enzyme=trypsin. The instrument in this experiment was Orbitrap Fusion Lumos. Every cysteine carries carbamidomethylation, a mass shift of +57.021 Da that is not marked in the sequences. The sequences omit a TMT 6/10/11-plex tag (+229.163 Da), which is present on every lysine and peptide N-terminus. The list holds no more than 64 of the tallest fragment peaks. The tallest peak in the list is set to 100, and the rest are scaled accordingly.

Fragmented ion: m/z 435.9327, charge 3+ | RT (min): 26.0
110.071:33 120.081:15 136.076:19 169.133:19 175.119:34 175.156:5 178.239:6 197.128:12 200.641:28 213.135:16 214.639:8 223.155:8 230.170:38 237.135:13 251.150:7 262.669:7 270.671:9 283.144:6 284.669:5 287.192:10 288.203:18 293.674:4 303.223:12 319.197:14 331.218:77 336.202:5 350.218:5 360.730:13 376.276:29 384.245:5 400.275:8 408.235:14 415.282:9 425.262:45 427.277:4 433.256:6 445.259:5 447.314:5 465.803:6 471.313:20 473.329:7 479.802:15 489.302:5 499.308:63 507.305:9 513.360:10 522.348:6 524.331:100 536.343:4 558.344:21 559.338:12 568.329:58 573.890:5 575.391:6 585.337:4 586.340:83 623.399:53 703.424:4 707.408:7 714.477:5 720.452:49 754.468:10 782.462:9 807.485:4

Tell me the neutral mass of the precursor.
The value is 1304.776 Da, the product of (m/z − 1.00728) and 3.

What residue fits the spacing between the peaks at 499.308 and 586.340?
A gap of 87.032 fits serine (S), residue mass 87.032.

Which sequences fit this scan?
TPASPVVHIR
Match confidence: 0.99

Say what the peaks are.
175.119 → y1
288.203 → y2
425.262 → y3
213.135 → y3²⁺
524.331 → y4
262.669 → y4²⁺
623.399 → y5
720.452 → y6
360.730 → y6²⁺
807.485 → y7
331.218 → b1
499.308 → b3
586.340 → b4
782.462 → b6
408.235 → y3-NH3
507.305 → y4-NH3
703.424 → y6-NH3
568.329 → b4-H2O
303.223 → a1
400.275 → a2
471.313 → a3
558.344 → a4
754.468 → a6
169.133 → internal-PV-CO
197.128 → internal-PV
223.155 → internal-HI-CO
237.135 → internal-VH
251.150 → internal-HI
336.202 → internal-VVH
350.218 → internal-VHI
433.256 → internal-PVVH
110.071 → H immonium
230.170 → intact tag